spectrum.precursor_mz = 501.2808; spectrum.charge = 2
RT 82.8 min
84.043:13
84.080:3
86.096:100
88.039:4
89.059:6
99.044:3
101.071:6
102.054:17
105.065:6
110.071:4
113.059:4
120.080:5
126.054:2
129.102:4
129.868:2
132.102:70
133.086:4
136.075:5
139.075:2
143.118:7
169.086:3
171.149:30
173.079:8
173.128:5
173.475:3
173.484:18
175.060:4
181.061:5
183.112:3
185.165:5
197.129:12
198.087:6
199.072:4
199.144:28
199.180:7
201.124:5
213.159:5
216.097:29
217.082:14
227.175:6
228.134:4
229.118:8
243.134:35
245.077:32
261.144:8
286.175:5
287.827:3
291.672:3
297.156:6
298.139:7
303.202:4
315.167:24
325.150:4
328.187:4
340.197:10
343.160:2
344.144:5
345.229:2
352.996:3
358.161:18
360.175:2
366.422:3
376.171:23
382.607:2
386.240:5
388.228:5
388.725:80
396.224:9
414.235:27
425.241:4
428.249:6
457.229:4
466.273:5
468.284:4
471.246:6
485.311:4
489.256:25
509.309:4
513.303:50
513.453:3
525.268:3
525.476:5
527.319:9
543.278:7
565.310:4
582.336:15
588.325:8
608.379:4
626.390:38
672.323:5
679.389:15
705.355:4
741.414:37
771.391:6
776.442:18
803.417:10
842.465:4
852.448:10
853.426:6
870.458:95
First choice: VVSQVLDEL
Probability: 0.99
Could also be: none
Mods: none
Monoisotopic mass: 1000.5441 Da
Precursor mass error: +3.0 ppm
Intensity explained: 69%
Bond coverage: 7 of 8
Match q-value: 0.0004
Protein: Charged multivesicular body protein 2a (CHMP2A, O43633)
Protein's organism: Homo sapiens
Order taken from the database: none
Explained peaks:
86.096,L/I immonium
870.458,b(8)
132.102,y(1)
513.303,b(5)
626.390,b(6)
741.414,b(7)
243.134,y(2)-H2O
245.077,DE internal
171.149,a(2)
216.097,SQ internal
199.144,b(2)
414.235,b(4)
489.256,y(4)
315.167,VSQ internal
376.171,y(3)
358.161,y(3)-H2O
102.054,E immonium
217.082,DE-CO internal
84.043,E-H2O immonium
852.448,b(8)-H2O
803.417,y(7)
396.224,b(4)-H2O
261.144,y(2)
588.325,y(5)
229.118,LD internal
297.156,VSQ-H2O internal
853.426,b(8)-NH3
471.246,y(4)-H2O
428.249,SQVL internal
101.071,Q immonium
198.087,SQ-H2O internal
213.159,VL internal
185.165,VL-CO internal
201.124,LD-CO internal
286.175,b(3)
386.240,a(4)
842.465,a(8)
328.187,VLD internal
88.039,D immonium
608.379,b(6)-H2O
457.229,VLDE internal
228.134,QV internal
485.311,a(5)

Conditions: The biological source of the sample is Homo sapiens. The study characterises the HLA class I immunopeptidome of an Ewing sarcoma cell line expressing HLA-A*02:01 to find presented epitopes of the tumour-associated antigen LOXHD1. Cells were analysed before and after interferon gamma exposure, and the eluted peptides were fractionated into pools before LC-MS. The sample: run type: fraction series; strain: SK-N-MC expressing HLA-A*02:01; material: cells; health: Ewing sarcoma; treatment: untreated; extract: HLA class I peptides (bb7.2 immunoprecipitation); fraction: 5. The workflow contained no protease digestion step. Run on Orbitrap Fusion.